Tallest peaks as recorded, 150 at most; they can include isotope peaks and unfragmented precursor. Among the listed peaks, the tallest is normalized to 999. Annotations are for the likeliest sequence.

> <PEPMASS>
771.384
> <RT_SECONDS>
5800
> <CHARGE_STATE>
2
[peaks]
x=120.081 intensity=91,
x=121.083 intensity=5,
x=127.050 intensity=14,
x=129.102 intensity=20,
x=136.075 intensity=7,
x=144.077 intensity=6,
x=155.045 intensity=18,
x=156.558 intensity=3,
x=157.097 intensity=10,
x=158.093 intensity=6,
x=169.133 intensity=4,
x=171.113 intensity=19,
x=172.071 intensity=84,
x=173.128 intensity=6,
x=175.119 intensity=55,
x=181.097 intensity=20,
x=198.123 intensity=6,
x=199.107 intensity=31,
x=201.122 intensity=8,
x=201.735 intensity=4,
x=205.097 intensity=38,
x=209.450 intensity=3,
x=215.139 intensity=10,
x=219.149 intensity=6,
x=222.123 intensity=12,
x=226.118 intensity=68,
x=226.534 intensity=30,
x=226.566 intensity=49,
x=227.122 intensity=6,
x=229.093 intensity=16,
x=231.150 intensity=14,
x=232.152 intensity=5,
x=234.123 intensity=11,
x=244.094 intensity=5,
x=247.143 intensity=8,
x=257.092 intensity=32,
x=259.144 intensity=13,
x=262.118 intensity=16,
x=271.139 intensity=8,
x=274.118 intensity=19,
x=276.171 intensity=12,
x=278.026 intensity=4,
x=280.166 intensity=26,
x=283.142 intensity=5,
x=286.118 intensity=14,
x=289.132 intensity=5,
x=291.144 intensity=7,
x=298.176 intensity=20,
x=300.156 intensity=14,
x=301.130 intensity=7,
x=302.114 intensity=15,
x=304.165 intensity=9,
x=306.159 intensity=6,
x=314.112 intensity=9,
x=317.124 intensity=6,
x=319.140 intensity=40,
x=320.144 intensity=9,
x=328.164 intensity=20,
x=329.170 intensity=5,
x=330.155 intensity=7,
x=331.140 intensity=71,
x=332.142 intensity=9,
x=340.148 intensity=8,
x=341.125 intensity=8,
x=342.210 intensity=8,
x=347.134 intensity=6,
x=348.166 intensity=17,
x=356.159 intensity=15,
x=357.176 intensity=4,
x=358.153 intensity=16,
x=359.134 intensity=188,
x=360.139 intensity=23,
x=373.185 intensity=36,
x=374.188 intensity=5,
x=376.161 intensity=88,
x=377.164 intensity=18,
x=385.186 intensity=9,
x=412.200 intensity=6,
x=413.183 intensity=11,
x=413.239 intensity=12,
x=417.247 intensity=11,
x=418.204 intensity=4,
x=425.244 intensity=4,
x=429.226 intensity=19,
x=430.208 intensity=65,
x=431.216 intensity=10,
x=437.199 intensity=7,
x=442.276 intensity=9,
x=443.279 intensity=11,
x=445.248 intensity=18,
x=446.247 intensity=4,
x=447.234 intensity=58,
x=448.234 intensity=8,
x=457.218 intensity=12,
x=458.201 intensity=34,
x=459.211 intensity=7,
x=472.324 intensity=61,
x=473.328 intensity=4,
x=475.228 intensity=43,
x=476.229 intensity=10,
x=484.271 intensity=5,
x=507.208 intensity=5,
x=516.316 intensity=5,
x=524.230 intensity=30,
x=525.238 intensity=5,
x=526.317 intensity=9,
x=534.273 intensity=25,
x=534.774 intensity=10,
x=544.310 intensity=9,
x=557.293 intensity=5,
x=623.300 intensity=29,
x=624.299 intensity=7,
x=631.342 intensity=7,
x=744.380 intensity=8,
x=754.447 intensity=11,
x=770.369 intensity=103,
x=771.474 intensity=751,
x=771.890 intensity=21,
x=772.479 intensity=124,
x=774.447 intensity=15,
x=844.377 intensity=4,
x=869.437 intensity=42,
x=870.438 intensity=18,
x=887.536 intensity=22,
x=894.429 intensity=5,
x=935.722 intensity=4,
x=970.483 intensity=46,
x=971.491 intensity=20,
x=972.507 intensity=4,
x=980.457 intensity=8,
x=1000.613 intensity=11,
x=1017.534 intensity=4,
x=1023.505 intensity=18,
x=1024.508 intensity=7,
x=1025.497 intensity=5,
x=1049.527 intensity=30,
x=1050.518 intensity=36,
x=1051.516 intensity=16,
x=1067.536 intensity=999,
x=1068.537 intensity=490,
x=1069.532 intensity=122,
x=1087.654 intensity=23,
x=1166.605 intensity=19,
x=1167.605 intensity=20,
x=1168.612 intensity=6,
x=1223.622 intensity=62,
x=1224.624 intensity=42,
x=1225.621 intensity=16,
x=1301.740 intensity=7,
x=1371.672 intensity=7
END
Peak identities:
- 120.081: F immonium
- 121.083: F immonium isotope
- 129.102: GV-CO internal
- 144.077: a2
- 155.045: b2-NH3
- 157.097: GV internal
- 158.093: y1-NH3
- 171.113: PT-CO internal
- 172.071: b2
- 173.128: TV-CO internal
- 175.119: y1
- 181.097: PT-H2O internal
- 199.107: PT internal
- 201.122: TV internal
- 205.097: FG internal
- 219.149: VF-CO internal
- 234.123: NF-CO internal
- 247.143: VF internal
- 262.118: NF internal
- 280.166: VPT-H2O internal
- 289.132: y2-NH3
- 291.144: a3
- 298.176: VPT internal
- 301.130: b3-H2O
- 302.114: b3-NH3
- 304.165: FGV internal
- 306.159: y2
- 319.140: b3
- 320.144: b3 isotope
- 348.166: a4
- 358.153: b4-H2O
- 359.134: b4-NH3
- 360.139: b4-NH3 isotope
- 376.161: b4
- 377.164: b4 isotope
- 437.199: y3
- 447.234: a5
- 448.234: a5 isotope
- 457.218: b5-H2O
- 458.201: b5-NH3
- 475.228: b5
- 476.229: b5 isotope
- 507.208: y4-NH3
- 524.230: y4
- 525.238: y4 isotope
- 534.273: y9++
- 534.774: y9++ isotope
- 544.310: PTVFV internal
- 623.300: y5
- 624.299: y5 isotope
- 631.342: PTVFVS internal
- 869.437: y7
- 870.438: y7 isotope
- 970.483: y8
- 971.491: y8 isotope
- 1049.527: y9-H2O
- 1050.518: y9-NH3
- 1051.516: y9-NH3 isotope
- 1067.536: y9
- 1068.537: y9 isotope
- 1069.532: y9 2nd isotope
- 1166.605: y10
- 1167.605: y10 isotope
- 1168.612: y10 2nd isotope
- 1223.622: y11
- 1224.624: y11 isotope
- 1225.621: y11 2nd isotope
ID: GNFGVPTVFVSMMR
Chance of being right: 0.99
Modifications: none; Elemental formula: C69H108N18O18S2; Theoretical neutral mass: 1540.7530 Da; Intensity explained: 61%; Bond coverage: 11 of 13; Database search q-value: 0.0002; Protein match: Fervidolysin (fls, Q93LQ6); Species: Fervidobacterium pennivorans

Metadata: The sample was prepared from Fervidobacterium pennivorans DSM 9078. Sample details: strain: DSM 9078; genome: CP003260. Digestion enzyme: trypsin. Which instrument? Orbitrap Exploris 480.